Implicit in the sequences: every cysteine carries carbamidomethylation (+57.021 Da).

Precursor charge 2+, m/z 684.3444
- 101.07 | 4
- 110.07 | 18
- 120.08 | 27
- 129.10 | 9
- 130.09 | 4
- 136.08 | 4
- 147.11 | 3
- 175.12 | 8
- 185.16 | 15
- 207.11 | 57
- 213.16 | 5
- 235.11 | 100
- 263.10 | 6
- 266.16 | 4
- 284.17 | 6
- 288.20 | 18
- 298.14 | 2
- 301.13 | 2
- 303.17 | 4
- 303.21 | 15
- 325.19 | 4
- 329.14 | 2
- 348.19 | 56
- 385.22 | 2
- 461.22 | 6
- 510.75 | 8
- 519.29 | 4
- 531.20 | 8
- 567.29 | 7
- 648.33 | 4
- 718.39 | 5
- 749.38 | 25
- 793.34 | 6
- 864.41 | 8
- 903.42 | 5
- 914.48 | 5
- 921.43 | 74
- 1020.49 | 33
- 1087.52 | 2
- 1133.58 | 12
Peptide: SFLVGDTETDRK (confident)
PTMs: none | Theoretical neutral mass: 1366.6729 Da | Organism: Paracoccus denitrificans | Observed mass: 1366.674 Da | Order not fixed by the main ion series: S1-F2, T9-D10
Interpreted peaks: 120.08 = immonium F, 129.10 = y1-H2O+, 130.09 = y1-NH3+, 147.11 = y1+, 185.16 = LV-CO internal, 207.11 = a2+, 213.16 = LV internal, 235.11 = b2+, 303.21 = y2+, 348.19 = b3+, 461.22 = y8++, 510.75 = y9++, 519.29 = y4+, 567.29 = y10++, 648.33 = y5+, 749.38 = y6+, 864.41 = y7+, 903.42 = y8-H2O+, 921.43 = y8+, 1020.49 = y9+, 1133.58 = y10+

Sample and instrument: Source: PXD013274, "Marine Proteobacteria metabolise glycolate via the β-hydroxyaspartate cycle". This one is from Paracoccus denitrificans PD1222. The proteins were cleaved with trypsin. The instrument used was Q Exactive.